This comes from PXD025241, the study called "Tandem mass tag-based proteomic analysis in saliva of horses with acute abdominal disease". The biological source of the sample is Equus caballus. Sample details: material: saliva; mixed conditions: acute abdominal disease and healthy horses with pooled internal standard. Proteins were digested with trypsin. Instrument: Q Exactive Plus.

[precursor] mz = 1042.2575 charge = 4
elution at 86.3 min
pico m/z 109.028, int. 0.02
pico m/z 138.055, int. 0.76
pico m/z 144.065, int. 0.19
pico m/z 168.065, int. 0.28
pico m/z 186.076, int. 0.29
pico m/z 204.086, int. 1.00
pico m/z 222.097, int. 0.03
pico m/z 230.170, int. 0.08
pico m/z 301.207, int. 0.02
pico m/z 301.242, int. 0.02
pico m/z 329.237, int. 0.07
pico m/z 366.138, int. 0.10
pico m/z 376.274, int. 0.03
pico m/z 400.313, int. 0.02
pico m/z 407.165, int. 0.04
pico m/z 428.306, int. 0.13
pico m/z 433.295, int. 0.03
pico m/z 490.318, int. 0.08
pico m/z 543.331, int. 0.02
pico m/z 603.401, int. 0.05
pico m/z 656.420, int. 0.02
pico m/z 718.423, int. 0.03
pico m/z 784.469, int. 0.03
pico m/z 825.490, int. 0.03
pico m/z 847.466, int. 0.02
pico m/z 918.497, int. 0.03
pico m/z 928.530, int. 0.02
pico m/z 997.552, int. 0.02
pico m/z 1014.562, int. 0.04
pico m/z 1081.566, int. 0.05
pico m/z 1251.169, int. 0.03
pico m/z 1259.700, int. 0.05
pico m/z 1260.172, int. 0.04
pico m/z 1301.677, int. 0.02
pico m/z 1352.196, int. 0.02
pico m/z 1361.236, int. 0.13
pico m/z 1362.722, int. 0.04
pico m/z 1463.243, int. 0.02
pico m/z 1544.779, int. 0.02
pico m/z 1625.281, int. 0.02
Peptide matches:
  [+229.1629]-VVPGSGVLNGTQVYAEDLGGK[+229.1629] plus an N-glycan near 1648 Da; its composition is open - 0.90
Observed mass: 4165.001 Da
Fragment matches: 138.06: HexNAc fragment, 144.07: HexNAc fragment, 168.07: HexNAc-2H2O, 186.08: HexNAc-H2O, 204.09: HexNAc, 230.17: tag ion, 301.24: a1, 329.24: b1, 366.14: HexHexNAc, 376.27: y1, 400.31: a2, 428.31: b2, 433.30: y2, 490.32: y3, 603.40: y4, 718.42: y5, 825.49: b7, 847.47: y6, 918.50: y7, 1081.57: y8, 1259.70: Y0^2+, 1361.24: Y1^2+